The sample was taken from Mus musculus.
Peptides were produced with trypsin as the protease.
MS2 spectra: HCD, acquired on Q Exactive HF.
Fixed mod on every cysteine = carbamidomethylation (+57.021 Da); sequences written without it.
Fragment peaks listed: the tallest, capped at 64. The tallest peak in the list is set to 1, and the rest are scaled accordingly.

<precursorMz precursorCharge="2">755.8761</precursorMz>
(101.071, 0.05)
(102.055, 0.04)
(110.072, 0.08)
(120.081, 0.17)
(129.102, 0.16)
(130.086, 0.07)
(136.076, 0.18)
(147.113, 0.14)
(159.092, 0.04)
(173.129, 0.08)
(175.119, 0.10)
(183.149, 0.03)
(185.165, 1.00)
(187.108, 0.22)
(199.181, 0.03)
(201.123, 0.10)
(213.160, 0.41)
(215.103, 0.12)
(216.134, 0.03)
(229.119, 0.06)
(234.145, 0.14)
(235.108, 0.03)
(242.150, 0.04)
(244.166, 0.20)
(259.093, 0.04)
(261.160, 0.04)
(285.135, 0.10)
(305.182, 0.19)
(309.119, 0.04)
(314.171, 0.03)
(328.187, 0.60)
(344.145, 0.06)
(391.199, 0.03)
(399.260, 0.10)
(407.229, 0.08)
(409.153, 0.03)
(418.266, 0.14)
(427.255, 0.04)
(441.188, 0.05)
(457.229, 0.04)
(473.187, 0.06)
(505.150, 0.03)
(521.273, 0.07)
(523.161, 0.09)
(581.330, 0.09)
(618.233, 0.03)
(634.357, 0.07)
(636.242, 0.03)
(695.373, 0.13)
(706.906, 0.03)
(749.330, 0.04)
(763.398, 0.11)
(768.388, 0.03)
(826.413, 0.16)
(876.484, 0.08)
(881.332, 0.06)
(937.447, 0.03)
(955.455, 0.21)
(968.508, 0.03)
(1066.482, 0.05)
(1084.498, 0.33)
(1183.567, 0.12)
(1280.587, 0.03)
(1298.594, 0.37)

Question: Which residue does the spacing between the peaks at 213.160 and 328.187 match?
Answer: The difference is 115.027, which corresponds to aspartate (D), residue mass 115.027.

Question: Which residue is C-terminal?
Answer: K (lysine).

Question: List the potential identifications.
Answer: LVDVEEMNYLASK
Estimated probability: 99%
Lower-ranked matches: none found

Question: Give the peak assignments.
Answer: 147.113 -> y1; 234.145 -> y2; 305.182 -> y3; 418.266 -> y4; 581.330 -> y5; 695.373 -> y6; 826.413 -> y7; 955.455 -> y8; 1084.498 -> y9; 1183.567 -> y10; 1298.594 -> y11; 213.160 -> b2; 328.187 -> b3; 427.255 -> b4; 129.102 -> y1-H2O; 130.086 -> y1-NH3; 216.134 -> y2-H2O; 937.447 -> y8-H2O; 1066.482 -> y9-H2O; 1280.587 -> y11-H2O; 185.165 -> a2; 399.260 -> a4; 187.108 -> internal-VD-CO; 201.123 -> internal-VE-CO; 215.103 -> internal-VD; 229.119 -> internal-VE; 259.093 -> internal-EE; 314.171 -> internal-VDV; 344.145 -> internal-DVE; 391.199 -> internal-NYL; 409.153 -> internal-MNY; 473.187 -> internal-DVEE; 102.055 -> immonium E; 136.076 -> immonium Y

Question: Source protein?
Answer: Long-chain-fatty-acid--CoA ligase 1 (Acsl1, P41216), residues 492 to 504.